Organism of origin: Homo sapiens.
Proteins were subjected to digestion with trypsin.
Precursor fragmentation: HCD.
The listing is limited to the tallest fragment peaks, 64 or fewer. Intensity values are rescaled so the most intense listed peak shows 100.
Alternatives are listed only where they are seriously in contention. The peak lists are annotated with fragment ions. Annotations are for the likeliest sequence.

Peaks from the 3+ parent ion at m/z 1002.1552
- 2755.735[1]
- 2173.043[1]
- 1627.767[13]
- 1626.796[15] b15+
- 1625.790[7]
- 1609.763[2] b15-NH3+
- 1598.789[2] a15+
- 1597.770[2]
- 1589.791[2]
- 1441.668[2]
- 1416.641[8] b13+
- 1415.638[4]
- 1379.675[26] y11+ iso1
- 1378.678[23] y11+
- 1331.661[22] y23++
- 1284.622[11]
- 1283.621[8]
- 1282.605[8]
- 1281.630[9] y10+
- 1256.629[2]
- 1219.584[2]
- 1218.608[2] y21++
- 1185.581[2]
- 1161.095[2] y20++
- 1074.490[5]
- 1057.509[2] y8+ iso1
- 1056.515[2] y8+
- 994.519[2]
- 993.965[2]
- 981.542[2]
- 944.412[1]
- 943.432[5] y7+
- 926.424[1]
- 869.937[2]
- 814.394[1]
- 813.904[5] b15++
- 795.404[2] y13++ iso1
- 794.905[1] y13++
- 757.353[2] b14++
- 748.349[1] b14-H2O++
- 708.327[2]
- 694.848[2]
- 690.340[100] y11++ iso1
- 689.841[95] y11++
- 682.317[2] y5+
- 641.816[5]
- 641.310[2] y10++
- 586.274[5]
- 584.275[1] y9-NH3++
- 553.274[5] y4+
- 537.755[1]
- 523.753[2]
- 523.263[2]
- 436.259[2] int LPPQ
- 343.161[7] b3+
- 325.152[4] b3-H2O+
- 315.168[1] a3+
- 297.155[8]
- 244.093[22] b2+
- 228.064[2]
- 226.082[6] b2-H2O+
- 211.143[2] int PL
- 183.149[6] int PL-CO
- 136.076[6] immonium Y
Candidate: ENVPEN(deam)SRPATGYPLPPQIFNESQYR, 85%
Chemical formula: C133H198N36O44 | Theoretical neutral mass: 3003.4363 Da | Precursor mass error: +2.5 ppm | Matched intensity: 78% | Bond coverage: 12 of 25 | Protein: Adapter SH3BGRL (SH3BGRL, O75368) | Protein positions: 51-76 | Species: Homo sapiens | Residues whose order the peaks leave open: E1-N2, P4-E5, S7-Y13, P17-Q18, F20-N21, S23-R26